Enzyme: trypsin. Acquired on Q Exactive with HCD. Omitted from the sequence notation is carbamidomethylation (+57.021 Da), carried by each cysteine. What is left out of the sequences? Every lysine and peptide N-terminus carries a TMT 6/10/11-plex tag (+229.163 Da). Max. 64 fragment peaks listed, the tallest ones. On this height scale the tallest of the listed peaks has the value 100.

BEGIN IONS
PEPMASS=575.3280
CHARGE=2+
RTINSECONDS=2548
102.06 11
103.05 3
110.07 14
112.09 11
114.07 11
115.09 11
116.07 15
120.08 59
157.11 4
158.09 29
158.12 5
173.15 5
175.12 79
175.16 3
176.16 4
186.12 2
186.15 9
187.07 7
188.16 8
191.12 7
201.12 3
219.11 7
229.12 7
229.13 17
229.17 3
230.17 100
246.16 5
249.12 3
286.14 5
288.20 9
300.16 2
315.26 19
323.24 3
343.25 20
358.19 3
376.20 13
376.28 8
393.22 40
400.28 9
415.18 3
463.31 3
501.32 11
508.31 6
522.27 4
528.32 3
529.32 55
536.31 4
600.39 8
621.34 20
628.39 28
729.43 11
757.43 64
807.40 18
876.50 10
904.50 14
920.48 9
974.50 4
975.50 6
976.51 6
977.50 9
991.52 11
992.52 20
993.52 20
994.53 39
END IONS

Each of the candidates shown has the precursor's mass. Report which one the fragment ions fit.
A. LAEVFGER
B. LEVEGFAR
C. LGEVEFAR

Best fit: C
Match counts for b and y ions: 3 for A, 7 for B and 12 for C.

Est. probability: 0.99
Explained peaks: 175.12 -> y1, 246.16 -> y2, 393.22 -> y3, 522.27 -> y4, 621.34 -> y5, 807.40 -> y7, 343.25 -> b1, 400.28 -> b2, 529.32 -> b3, 628.39 -> b4, 757.43 -> b5, 904.50 -> b6, 157.11 -> y1-H2O, 158.09 -> y1-NH3, 229.13 -> y2-NH3, 376.20 -> y3-NH3, 315.26 -> a1, 501.32 -> a3, 600.39 -> a4, 729.43 -> a5, 876.50 -> a6, 187.07 -> GE internal, 191.12 -> FA-CO internal, 201.12 -> EV-CO internal, 219.11 -> FA internal, 229.12 -> EV internal, 286.14 -> GEV internal, 415.18 -> GEVE internal, 102.06 -> Imm-E, 112.09 -> Imm-R-NH3, 120.08 -> Imm-F, 230.17 -> tag ion